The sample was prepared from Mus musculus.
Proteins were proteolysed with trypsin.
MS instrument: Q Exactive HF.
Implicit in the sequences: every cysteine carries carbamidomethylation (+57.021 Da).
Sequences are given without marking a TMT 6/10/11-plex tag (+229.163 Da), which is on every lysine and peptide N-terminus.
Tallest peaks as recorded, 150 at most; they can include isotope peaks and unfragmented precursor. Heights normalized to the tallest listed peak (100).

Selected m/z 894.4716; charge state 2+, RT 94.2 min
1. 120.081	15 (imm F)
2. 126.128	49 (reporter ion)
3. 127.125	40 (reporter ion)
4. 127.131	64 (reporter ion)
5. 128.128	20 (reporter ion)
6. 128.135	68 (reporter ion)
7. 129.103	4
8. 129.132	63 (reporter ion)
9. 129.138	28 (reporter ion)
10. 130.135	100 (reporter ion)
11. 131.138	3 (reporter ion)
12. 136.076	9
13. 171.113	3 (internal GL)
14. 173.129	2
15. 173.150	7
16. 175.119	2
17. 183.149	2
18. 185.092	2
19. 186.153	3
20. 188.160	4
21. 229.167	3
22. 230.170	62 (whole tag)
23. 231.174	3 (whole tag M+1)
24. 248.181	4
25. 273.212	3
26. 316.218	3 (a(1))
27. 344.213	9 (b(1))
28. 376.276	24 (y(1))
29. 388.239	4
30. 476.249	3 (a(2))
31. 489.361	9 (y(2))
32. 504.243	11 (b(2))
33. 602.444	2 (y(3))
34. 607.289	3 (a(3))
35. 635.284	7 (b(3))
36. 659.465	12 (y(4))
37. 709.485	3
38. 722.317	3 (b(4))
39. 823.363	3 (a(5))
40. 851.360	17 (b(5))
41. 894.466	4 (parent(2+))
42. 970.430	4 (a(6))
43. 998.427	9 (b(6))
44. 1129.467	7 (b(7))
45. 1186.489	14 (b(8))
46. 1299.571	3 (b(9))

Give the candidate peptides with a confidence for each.
NCMSEFMGLIK
Estimated confidence: highly likely
Could also be: none found

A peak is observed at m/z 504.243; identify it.
The peak at m/z 504.243 is b(2): the first 2 residues (NC), charge 1+.

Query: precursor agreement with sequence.
The calculated value is m/z 894.4666, and the resulting error is +5.6 ppm.

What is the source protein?
Homogentisate 1,2-dioxygenase (Hgd, O09173), residues 337 to 347.